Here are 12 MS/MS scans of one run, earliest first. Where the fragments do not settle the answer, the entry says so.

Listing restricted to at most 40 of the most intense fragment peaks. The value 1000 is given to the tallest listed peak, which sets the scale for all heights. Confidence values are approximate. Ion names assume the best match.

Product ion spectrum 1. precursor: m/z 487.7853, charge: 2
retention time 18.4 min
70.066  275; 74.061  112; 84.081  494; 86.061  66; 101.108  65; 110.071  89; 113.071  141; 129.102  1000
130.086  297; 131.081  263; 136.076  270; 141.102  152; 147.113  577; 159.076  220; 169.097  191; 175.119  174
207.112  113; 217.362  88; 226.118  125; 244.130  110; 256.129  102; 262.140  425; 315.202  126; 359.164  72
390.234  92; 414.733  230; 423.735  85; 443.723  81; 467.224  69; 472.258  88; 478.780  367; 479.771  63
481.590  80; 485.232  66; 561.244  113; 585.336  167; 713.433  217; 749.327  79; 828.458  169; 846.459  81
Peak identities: 84.081 = imm K-NH3; 101.108 = imm K; 129.102 = y1-H2O; 130.086 = y1-NH3; 147.113 = y1; 244.130 = y2-H2O; 262.140 = y2; 359.164 = b3; 390.234 = y3; 414.733 = b7(2+); 478.780 = p-H2O(2+); 585.336 = b5; 713.433 = b6; 828.458 = b7
Match: SRDLIKDK (confidence 99%)
Precursor mass error: +0.4 ppm

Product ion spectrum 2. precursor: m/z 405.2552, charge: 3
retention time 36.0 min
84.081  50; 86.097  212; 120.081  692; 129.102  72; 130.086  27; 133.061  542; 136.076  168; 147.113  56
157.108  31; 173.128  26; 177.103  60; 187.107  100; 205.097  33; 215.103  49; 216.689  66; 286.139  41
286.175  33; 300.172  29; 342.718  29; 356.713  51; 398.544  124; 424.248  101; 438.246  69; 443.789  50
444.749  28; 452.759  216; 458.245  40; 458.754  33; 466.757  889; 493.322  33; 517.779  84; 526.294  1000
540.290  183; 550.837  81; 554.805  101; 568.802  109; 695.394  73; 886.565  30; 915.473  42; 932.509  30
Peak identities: 84.081 = imm K-NH3; 86.097 = imm L/I; 129.102 = y1-H2O; 130.086 = y1-NH3; 147.113 = y1; 443.789 = y8(2+); 493.322 = y9(2+); 550.837 = y10(2+); 886.565 = y8
Match: IDVAAIKEKVK (confidence 90%)
Precursor mass error: -0.3 ppm

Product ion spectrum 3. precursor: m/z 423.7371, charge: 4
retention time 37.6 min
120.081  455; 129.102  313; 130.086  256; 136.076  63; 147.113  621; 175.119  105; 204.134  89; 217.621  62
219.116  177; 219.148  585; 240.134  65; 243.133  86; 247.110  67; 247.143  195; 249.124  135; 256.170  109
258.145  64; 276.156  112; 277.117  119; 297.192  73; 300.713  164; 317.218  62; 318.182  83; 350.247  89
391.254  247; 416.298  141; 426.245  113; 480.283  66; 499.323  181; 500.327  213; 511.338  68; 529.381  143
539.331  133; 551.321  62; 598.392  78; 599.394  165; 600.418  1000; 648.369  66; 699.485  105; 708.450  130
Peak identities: 129.102 = y1-H2O; 130.086 = y1-NH3; 147.113 = y1; 426.245 = b4; 511.338 = a5; 539.331 = b5
Match: TPRALPTMEAHQVIK (confidence 60%)
Probably co-isolated: FVALLKR, 2+, precursor 423.78. Ions: 175.119 = y1; 247.143 = b2; 318.182 = b3; 416.298 = y3; 529.381 = y4; 600.418 = y5; 699.485 = y6

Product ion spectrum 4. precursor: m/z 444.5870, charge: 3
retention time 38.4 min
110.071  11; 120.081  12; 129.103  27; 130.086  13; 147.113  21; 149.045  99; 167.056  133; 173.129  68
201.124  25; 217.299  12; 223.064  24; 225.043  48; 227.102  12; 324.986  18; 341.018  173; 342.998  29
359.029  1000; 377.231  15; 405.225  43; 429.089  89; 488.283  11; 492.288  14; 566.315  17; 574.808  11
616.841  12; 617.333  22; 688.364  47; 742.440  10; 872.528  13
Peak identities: 129.103 = y1-H2O; 130.086 = y1-NH3; 147.113 = y1; 173.129 = a2; 201.124 = b2; 492.288 = y9-NH3(2+); 566.315 = y10(2+); 616.841 = y11(2+); 872.528 = y8
Match: VTMQQVARTVAK (confidence 90%)
Precursor mass error: +0.0 ppm

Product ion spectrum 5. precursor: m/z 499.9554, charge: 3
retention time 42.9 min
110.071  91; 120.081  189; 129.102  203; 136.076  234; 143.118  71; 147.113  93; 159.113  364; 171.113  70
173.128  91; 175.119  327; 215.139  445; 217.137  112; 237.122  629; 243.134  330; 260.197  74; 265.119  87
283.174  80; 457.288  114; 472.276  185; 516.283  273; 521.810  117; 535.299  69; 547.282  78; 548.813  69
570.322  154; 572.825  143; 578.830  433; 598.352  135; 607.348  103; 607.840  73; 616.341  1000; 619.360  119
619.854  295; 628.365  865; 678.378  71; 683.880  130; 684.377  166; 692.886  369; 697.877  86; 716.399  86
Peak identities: 175.119 = y1; 215.139 = a2; 243.134 = b2; 457.288 = y7(2+); 521.810 = y8(2+); 570.322 = y9-NH3(2+); 578.830 = y9(2+); 619.360 = y10-H2O(2+); 619.854 = y10-NH3(2+); 628.365 = y10(2+); 683.880 = y11-H2O(2+); 684.377 = y11-NH3(2+); 692.886 = y11(2+)
Match: LEVNEAELLRRR (confidence 99%)
Precursor mass error: +1.4 ppm

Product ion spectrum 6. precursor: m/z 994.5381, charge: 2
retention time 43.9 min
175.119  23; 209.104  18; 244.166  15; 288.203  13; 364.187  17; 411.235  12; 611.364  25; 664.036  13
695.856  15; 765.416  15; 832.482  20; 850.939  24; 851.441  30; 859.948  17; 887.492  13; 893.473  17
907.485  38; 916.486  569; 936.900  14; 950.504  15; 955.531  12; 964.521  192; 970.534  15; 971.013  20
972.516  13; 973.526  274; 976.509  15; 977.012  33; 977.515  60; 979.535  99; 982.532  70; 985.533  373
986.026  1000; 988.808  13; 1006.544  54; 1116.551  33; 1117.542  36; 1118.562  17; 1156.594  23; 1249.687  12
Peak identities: 175.119 = y1; 288.203 = y2; 611.364 = b6; 832.482 = y6; 850.939 = b15(2+); 851.441 = b15(2+) M+1; 907.485 = b16(2+); 950.504 = y16-NH3(2+); 964.521 = b9-H2O; 982.532 = b9; 985.533 = p-H2O(2+); 986.026 = p-NH3(2+); 1006.544 = y8; 1118.562 = y9-NH3; 1156.594 = b11
Match: AAQLAREIESSPQYRLR (confidence 90%)
Precursor mass error: +0.9 ppm

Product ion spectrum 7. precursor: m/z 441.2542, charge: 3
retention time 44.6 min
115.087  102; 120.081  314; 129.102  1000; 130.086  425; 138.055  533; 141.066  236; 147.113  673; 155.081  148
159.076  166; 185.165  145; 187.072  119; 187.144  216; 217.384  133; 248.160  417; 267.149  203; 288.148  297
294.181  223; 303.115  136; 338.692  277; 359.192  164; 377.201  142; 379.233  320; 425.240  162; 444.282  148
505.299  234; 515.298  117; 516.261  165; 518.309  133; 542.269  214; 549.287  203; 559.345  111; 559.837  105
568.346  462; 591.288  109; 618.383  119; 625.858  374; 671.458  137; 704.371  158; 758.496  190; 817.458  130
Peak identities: 120.081 = imm F; 129.102 = y1-H2O; 130.086 = y1-NH3; 147.113 = y1; 159.076 = a2; 187.072 = b2; 248.160 = y2; 359.192 = y3-H2O; 377.201 = y3; 379.233 = y9(3+); 505.299 = y4; 518.309 = int FRTL; 559.345 = y9-H2O(2+); 559.837 = y9-NH3(2+); 568.346 = y9(2+); 591.288 = b5; 618.383 = y5; 625.858 = y10(2+); 704.371 = b6; 817.458 = b7
Match: ADFRTLLKETK (confidence 99%)
Precursor mass error: +0.5 ppm

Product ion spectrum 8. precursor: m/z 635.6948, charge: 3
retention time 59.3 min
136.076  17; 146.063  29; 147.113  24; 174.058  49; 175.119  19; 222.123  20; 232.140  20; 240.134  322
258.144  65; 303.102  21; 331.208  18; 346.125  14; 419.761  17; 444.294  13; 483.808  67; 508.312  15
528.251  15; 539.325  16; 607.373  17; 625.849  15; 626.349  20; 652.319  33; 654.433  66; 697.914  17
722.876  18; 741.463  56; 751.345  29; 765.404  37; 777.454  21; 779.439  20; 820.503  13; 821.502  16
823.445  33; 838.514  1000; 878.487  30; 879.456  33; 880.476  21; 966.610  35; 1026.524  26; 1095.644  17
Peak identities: 147.113 = y1; 823.445 = b14(2+)
Match: TLRTWNLIEGRSAFIK (confidence 60%)
Probably co-isolated: SRGFGFILFKDSSSVEK, 3+, precursor 635.33. Ions: 652.319 = b6; 751.345 = y7; 765.404 = b7; 878.487 = b8

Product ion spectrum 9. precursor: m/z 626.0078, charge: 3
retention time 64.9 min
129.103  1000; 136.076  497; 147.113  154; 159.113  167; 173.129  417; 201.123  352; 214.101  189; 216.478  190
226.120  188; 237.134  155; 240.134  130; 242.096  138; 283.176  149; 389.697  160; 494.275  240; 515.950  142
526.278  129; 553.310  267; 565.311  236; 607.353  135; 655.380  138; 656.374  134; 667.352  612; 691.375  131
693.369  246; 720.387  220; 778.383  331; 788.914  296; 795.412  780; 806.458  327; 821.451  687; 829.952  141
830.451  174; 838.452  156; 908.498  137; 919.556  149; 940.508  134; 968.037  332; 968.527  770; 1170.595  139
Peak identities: 129.103 = y1-H2O; 136.076 = imm Y; 147.113 = y1; 173.129 = a2; 201.123 = b2; 237.134 = int VH; 389.697 = y6-NH3(2+); 494.275 = b5; 526.278 = y13(3+); 553.310 = y4; 607.353 = b6; 667.352 = y5; 720.387 = y12(2+); 778.383 = y6-NH3; 788.914 = y13(2+); 795.412 = y6; 821.451 = b8; 838.452 = y14(2+); 908.498 = y7; 968.527 = b9; 1170.595 = y9
Match: TVVHGLVDFIQNYSRK (confidence 99%)
Precursor mass error: +0.7 ppm

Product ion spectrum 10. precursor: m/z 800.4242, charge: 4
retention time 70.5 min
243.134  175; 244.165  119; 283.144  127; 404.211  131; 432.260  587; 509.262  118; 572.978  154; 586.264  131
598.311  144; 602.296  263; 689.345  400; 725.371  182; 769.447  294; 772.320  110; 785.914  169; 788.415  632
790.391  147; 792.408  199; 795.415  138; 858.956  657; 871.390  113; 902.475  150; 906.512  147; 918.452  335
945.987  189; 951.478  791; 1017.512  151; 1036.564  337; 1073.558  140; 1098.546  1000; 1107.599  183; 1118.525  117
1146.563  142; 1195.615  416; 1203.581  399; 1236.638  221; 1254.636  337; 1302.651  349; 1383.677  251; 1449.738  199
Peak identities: 243.134 = b2; 244.165 = y2; 572.978 = y16(3+); 598.311 = b11(2+); 725.371 = y13(2+); 769.447 = b7; 858.956 = y16(2+); 902.475 = y17(2+); 945.987 = y18(2+); 1036.564 = y9; 1073.558 = b21-NH3(2+); 1107.599 = y10; 1195.615 = b11; 1236.638 = y11; 1449.738 = y13
Match: LEGEIKVPDVDISSPGINVEAPDIHMKAPK (confidence 90%)
Precursor mass error: +1.1 ppm
Probably co-isolated: KGFVPNM[+15.9949]QVEGVFYVNDALEK, 3+, precursor 800.73. Ions: 432.260 = b4; 689.345 = y6; 788.415 = y7; 790.391 = b7; 918.452 = b8; 951.478 = y8; 1017.512 = b9; 1098.546 = y9; 1146.563 = b10; 1203.581 = b11; 1254.636 = y11; 1302.651 = b12; 1383.677 = y12

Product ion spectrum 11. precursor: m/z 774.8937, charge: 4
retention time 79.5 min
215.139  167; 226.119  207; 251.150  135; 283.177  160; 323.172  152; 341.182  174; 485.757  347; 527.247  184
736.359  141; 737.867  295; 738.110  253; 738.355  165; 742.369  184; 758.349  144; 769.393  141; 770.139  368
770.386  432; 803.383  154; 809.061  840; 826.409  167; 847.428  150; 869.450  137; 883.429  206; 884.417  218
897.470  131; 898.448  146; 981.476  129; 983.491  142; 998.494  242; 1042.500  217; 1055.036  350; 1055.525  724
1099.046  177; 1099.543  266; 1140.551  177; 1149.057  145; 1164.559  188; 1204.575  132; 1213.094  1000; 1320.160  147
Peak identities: 341.182 = b4-H2O; 770.386 = p-H2O(4+); 809.061 = y19(3+); 1042.500 = y16(2+); 1099.046 = y17(2+); 1099.543 = y17(2+) M+1; 1164.559 = y18(2+); 1204.575 = y19-NH3(2+); 1213.094 = y19(2+); 1320.160 = y21(2+)
Match: GVTTVTLPMIFNSSYLRRGESHWWMK (confidence 60%)

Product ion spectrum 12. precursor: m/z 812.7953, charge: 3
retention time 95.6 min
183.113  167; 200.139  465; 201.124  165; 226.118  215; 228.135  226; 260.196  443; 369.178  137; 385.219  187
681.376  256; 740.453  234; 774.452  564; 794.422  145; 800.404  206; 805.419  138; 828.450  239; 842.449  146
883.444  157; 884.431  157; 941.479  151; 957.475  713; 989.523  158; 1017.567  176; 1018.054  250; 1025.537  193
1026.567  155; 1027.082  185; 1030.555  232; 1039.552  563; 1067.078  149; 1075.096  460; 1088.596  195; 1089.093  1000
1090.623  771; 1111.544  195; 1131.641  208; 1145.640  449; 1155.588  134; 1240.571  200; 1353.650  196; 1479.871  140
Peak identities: 201.124 = a2; 226.118 = int PGA; 260.196 = y2; 385.219 = b3; 681.376 = b7; 740.453 = y12(2+); 774.452 = y20(3+); 794.422 = int PTYIYR; 828.450 = b8; 957.475 = b9; 1017.567 = y18-H2O(2+); 1018.054 = y18-NH3(2+); 1026.567 = y18(2+); 1030.555 = b18-H2O(2+); 1039.552 = b18(2+); 1089.093 = b19(2+); 1145.640 = b20(2+); 1155.588 = b11; 1479.871 = y12
Match: DIRPGAAFEPTYIYRLLTVIK (confidence 90%)
Precursor mass error: +2.6 ppm

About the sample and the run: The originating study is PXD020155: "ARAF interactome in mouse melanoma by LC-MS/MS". Species sampled: Mus musculus. NP40 lysis; anti-ARAF immunoprecipitation with protein-A magnetic beads; on-bead trypsin/LysC digestion; C18 StageTip desalting; nanoLC on a 50 cm C18 column; Q Exactive HF-X, data-dependent top-20 HCD, label-free. The sample: strain: NRAS-mutated mouse melanoma cells; material: cultured melanoma cells; medium: HAM F-12 with 10% fetal bovine serum; extract: anti-ARAF immunoprecipitation, on-bead tryptic digest. Peptides were generated by digestion with trypsin. Spectra were recorded on Q Exactive HF-X using HCD fragmentation.